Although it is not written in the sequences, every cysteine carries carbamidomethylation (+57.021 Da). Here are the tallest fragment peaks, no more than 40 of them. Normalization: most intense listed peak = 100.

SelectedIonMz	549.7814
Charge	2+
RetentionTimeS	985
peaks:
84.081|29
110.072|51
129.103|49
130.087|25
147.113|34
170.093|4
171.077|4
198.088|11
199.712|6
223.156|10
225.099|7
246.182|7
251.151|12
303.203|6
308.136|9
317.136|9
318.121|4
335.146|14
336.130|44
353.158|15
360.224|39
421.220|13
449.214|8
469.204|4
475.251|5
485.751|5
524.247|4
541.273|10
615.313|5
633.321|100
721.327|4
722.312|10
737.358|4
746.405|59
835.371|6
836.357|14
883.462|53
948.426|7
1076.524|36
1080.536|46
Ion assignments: y1 +K (147.113), y2 +V (246.182), y3 +G (303.203), y4 +G (360.224), y5 +D (475.251), y7 +GT (633.321), y8 +L (746.405), y9 +H (883.462), y10^2+ +S (485.751), b3 +QSH (353.158), y1-H2O (129.103), y1-NH3 (130.087), y7-H2O (615.313), b2-H2O (198.088), b3-H2O (335.146), b3-NH3 (336.130), b4-NH3 (449.214), b7-H2O (721.327), b7-NH3 (722.312), b9-H2O (835.371), b9-NH3 (836.357), parent-NH3^2+ (541.273), HL-CO internal (223.156), SH internal (225.099), HL internal (251.151), imm(K-NH3) (84.081), imm(H) (110.072)
Candidates, best first:
1. QSHLGTDGGVK	firm
Modified residues: none; Elemental formula: C45H75N15O17; Explained intensity: 81%; Bonds covered: 9 of 10; Source protein: Pyridine nucleotide-disulfide oxidoreductase (FUT82_09305, A0A0B7GWH3)

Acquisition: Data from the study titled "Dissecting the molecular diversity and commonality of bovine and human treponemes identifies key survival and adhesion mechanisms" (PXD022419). Sample details: organism: Treponema phagedenis; material: cell pellet. Cleavage enzyme: trypsin. MS used: Q Exactive.